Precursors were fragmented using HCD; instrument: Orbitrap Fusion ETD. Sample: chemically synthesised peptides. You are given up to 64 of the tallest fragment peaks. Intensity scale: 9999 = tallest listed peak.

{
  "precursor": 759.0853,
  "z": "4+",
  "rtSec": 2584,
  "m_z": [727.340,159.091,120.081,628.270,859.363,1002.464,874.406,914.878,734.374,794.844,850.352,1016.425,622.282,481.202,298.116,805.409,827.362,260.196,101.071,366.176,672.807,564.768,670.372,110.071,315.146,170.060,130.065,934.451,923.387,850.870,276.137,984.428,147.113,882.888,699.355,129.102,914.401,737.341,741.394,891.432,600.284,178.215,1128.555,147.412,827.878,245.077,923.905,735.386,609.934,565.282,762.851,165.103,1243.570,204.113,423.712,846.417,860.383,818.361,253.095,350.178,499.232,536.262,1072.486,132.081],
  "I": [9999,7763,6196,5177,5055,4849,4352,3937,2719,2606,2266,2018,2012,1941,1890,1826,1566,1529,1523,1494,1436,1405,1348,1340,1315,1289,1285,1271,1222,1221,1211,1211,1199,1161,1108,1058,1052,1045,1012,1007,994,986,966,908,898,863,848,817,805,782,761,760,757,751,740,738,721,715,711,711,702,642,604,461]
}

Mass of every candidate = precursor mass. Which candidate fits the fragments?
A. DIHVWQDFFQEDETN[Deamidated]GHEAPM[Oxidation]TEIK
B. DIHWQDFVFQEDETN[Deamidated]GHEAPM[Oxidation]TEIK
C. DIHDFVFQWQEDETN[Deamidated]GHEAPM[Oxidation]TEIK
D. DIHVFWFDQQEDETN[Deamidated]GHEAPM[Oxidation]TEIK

C - DIHDFVFQWQEDETN[Deamidated]GHEAPM[Oxidation]TEIK. Series b and y, matched ions: 16 for A, 16 for B, 20 for C and 16 for D.

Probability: 98%
Marked peaks:
| m/z | ion |
|---|---|
| 727.340 | b6 |
| 159.091 | W immonium |
| 120.081 | F immonium |
| 628.270 | b5 |
| 859.363 | y15^2 |
| 1002.464 | b8 |
| 874.406 | b7 |
| 914.878 | y16-NH3^2 |
| 734.374 | y6 |
| 794.844 | y14^2 |
| 850.352 | y15-H2O^2 |
| 1016.425 | y17^2 |
| 622.282 | y11^2 |
| 481.202 | b4 |
| 805.409 | y7 |
| 827.362 | y15-CH4SO^2 |
| 260.196 | y2 |
| 101.071 | Q immonium |
| 366.176 | b3 |
| 672.807 | y12^2 |
| 564.768 | y10^2 |
| 670.372 | y6-CH4SO |
| 110.071 | H immonium |
| 315.146 | QW internal |
| 934.451 | y8 |
| 923.387 | y16^2 |
| 276.137 | FQ internal |
| 984.428 | y17-CH4SO^2 |
| 147.113 | y1 |
| 129.102 | y1-H2O |
| 600.284 | a5 |
| 245.077 | ED internal |
| 735.386 | y6 iso1 |
| 762.851 | y14-CH4SO^2 |
| 1243.570 | y11 |
| 846.417 | a7 |
| 253.095 | HD internal |
| 499.232 | HDFV internal |
| 536.262 | y9^2 |